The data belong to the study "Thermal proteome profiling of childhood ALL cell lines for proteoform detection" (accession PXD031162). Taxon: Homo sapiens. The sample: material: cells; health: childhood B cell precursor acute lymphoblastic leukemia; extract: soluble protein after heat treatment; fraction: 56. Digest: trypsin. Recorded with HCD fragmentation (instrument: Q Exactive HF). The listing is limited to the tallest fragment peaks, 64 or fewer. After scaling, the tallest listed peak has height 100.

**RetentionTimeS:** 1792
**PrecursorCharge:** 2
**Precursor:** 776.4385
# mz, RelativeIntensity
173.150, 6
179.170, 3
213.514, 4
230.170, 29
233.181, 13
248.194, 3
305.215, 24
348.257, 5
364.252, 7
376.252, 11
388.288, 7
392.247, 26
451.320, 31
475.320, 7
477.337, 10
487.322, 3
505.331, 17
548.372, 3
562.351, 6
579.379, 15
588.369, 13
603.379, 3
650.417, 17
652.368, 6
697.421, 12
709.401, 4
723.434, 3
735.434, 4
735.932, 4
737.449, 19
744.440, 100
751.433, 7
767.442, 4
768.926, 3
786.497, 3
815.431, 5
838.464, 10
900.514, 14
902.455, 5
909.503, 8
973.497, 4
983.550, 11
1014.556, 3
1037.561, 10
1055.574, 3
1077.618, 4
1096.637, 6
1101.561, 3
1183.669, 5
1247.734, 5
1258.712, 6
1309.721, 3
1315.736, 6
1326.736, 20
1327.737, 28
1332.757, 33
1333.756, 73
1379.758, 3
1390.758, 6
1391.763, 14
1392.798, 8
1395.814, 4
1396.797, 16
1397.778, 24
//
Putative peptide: [+304.2071]-SLM[+15.9949]YSAQK[+304.2071]
Posterior probability: 0.99
PTMs: a TMTpro tag on the N-terminus, oxidation on M3 and a TMTpro tag on K8
Elemental formula: C56[13C]14H116N12[15N]4O20S
Mass error: +0.1 ppm
Intensity explained: 49%
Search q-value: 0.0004
From protein: 1-phosphatidylinositol 4,5-bisphosphate phosphodiesterase gamma-1 (PLCG1, P19174)
Position in protein: 219-226
Taxon: Homo sapiens
Precursor neutral mass: 1550.862 Da
Ion assignments: 305.215 is tag ion, 364.252 is a1, 392.247 is b1, 451.320 is y1, 477.337 is a2, 487.322 is b2-H2O, 505.331 is b2, 562.351 is y2-NH3, 579.379 is y2, 588.369 is b3-CH4SO, 650.417 is y3, 652.368 is b3, 737.449 is y4, 744.440 is precursor-CH4SO^2, 751.433 is b4-CH4SO, 815.431 is b4, 838.464 is b5-CH4SO, 900.514 is y5, 902.455 is b5, 909.503 is b6-CH4SO, 973.497 is b6, 983.550 is y6-CH4SO, 1037.561 is b7-CH4SO, 1096.637 is y7-CH4SO, 1101.561 is b7